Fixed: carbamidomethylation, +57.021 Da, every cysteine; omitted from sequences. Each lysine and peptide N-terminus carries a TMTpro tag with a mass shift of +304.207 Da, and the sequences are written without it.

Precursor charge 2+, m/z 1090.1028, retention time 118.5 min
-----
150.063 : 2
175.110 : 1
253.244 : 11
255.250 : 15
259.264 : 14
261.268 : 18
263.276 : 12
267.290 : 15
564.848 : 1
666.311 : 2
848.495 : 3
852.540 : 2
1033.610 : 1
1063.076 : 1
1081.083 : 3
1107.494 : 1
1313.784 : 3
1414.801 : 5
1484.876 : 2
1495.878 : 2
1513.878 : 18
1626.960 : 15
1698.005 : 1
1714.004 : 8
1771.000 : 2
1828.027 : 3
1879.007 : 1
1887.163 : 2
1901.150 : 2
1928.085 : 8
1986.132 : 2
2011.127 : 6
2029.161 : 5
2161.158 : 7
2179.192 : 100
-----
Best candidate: KDLYANTVLSGGTTM
Reliability: secure
Other possibilities: none close
Modifications: only the fixed ones
Molecular formula: C83[13C]14H161N19[15N]4O30S
Monoisotopic mass: 2178.1852 Da
Matched intensity: 56%
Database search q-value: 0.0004
Neutral mass: 2178.191 Da
Termini: one end was not made by the enzyme
Marked peaks:
-----
150.063 : 2 unassigned
175.110 : 1 unassigned
253.244 : 11 unassigned
255.250 : 15 unassigned
259.264 : 14 unassigned
261.268 : 18 unassigned
263.276 : 12 unassigned
267.290 : 15 unassigned
564.848 : 1 unassigned
666.311 : 2 y7+
848.495 : 3 b10-H2O++
852.540 : 2 b2+
1033.610 : 1 unassigned
1063.076 : 1 unassigned
1081.083 : 3 prec-H2O++
1107.494 : 1 unassigned
1313.784 : 3 b6+
1414.801 : 5 b7+
1484.876 : 2 unassigned
1495.878 : 2 b8-H2O+
1513.878 : 18 b8+
1626.960 : 15 b9+
1698.005 : 1 unassigned
1714.004 : 8 b10+
1771.000 : 2 b11+
1828.027 : 3 b12+
1879.007 : 1 unassigned
1887.163 : 2 unassigned
1901.150 : 2 unassigned
1928.085 : 8 unassigned
1986.132 : 2 unassigned
2011.127 : 6 unassigned
2029.161 : 5 unassigned
2161.158 : 7 unassigned
2179.192 : 100 prec+
-----

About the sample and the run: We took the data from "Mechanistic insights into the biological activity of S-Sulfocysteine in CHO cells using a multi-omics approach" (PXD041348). The sample originates from Cricetulus griseus. Recorded for this sample: run type: fraction series; strain: CHO-K1 GS; material: cells; extract: tryptic peptides, high pH reversed-phase fraction; fraction: fraction 4. The peptides result from digestion with trypsin. Spectra from timsTOF Pro.